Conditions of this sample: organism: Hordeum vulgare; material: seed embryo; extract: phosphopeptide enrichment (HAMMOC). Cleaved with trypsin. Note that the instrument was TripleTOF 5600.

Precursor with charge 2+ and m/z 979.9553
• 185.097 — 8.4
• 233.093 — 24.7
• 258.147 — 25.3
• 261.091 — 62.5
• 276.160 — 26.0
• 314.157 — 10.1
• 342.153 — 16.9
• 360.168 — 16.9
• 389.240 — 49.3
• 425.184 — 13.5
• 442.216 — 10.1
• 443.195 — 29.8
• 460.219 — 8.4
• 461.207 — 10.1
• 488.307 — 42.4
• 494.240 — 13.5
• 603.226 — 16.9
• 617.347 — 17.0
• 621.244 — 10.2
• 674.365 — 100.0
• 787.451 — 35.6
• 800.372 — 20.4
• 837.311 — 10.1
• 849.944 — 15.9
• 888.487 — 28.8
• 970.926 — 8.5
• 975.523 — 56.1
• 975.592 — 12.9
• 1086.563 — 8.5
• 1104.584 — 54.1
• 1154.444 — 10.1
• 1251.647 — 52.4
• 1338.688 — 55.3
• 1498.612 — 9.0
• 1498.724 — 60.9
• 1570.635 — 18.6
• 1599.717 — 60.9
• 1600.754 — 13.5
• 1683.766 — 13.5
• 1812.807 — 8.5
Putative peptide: EMVTC[Carbamidomethyl]SFESTLGEVIEK
How sure: 99%
Modified residues: carbamidomethylation on C5 | Precursor error: -2.7 ppm | Measured neutral mass: 1957.896 Da | Order taken from the database: E1-M2
Fragment ions: a_2 = 233.093 | y_2-H2O = 258.147 | b_2 = 261.091 | y_2 = 276.160 | b_3-H2O = 342.153 | y_3 = 389.240 | b_4-H2O = 443.195 | b_4 = 461.207 | y_4 = 488.307 | b_5-H2O = 603.226 | y_5 = 617.347 | b_5 = 621.244 | y_6 = 674.365 | y_7 = 787.451 | y_14(2+) = 800.372 | b_7-H2O = 837.311 | y_8 = 888.487 | y_9 = 975.523 | y_10-H2O = 1086.563 | y_10 = 1104.584 | b_10-H2O = 1154.444 | y_11 = 1251.647 | y_12 = 1338.688 | y_13 = 1498.724 | b_15 = 1683.766 | b_16 = 1812.807